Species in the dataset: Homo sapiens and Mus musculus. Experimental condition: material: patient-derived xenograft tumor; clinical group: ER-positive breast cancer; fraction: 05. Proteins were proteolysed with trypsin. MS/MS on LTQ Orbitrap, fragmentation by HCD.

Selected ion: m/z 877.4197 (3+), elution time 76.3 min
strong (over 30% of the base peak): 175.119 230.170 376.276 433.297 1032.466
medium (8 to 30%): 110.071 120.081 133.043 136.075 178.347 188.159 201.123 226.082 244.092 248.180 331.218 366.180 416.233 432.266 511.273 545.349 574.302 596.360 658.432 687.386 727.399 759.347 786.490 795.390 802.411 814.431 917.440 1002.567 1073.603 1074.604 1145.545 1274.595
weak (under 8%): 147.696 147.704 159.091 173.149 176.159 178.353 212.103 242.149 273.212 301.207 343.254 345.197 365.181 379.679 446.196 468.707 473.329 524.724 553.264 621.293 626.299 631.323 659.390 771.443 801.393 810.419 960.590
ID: [TMT6plex]-ADTGLDDDIENEADISMYGK[TMT6plex]
Estimated confidence: 99%
Modified residues: a TMT 6/10/11-plex tag on the N-terminus and a TMT 6/10/11-plex tag on K20 | Calculated monoisotopic mass: 2629.2471 Da | Precursor error: -3.7 ppm | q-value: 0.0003 | Protein: Kinesin-like protein KIF20A (KIF20A, O95235) | Protein's organism: Homo sapiens
Marked peaks: 376.276: y1+ | 433.297: y2+ | 596.360: y3+ | 727.399: y4+ | 814.431: y5+ | 301.207: b1+ | 416.233: b2+ | 574.302: b4+ | 687.386: b5+ | 802.411: b6+ | 917.440: b7+ | 1032.466: b8+ | 1145.545: b9+ | 1274.595: b10+ | 273.212: a1+ | 659.390: a5+ | 136.075: Y immonium | 230.170: intact tag